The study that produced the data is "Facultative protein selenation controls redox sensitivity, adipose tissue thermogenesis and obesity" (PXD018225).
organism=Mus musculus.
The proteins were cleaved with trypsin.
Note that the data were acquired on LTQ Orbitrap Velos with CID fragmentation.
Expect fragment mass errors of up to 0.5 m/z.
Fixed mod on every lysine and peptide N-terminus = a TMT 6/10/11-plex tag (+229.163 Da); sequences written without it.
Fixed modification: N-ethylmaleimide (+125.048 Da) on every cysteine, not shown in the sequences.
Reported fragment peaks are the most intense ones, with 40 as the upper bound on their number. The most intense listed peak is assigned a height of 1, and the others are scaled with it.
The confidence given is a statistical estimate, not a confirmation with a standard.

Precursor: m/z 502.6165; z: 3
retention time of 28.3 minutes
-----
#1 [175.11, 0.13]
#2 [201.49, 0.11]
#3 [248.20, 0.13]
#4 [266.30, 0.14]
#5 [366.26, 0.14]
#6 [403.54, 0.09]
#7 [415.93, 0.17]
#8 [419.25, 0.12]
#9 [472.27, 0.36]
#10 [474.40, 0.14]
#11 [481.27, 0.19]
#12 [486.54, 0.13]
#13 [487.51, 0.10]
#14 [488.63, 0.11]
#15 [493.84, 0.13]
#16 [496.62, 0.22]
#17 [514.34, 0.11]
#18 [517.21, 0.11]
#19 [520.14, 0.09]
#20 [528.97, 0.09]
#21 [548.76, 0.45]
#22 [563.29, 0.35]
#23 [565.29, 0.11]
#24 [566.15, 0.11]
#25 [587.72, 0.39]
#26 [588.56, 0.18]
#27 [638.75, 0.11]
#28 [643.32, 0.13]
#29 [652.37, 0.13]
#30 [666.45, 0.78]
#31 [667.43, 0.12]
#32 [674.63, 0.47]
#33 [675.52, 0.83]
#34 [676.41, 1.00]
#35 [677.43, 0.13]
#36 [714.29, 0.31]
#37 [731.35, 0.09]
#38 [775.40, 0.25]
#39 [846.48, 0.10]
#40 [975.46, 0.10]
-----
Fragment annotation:
y1 +R: 175.11
y4 2+ +EAR: 266.30
y6 +AE: 731.35
y6 2+: 366.26
y7 2+ +V: 415.93
y8 2+ +L: 472.27
y10 2+ +GE: 565.29
b3 +FGE: 563.29
b4 +L: 676.41
b5 +V: 775.40
b6 +A: 846.48
b7 +E: 975.46
b7 2+: 488.63
b10 2+ +EAR: 666.45
y4-NH3: 514.34
y5-NH3: 643.32
p-H2O 3+: 496.62
b4 13C: 677.43
Call: FGELVAEEARR
Est. probability: 0.99
Alternative assignments: none in contention
PTMs: only the fixed ones
Bonds covered: 7 of 10
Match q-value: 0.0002
Measured neutral mass: 1504.828 Da
Order not fixed by the main ion series: G2-E3, E8-R10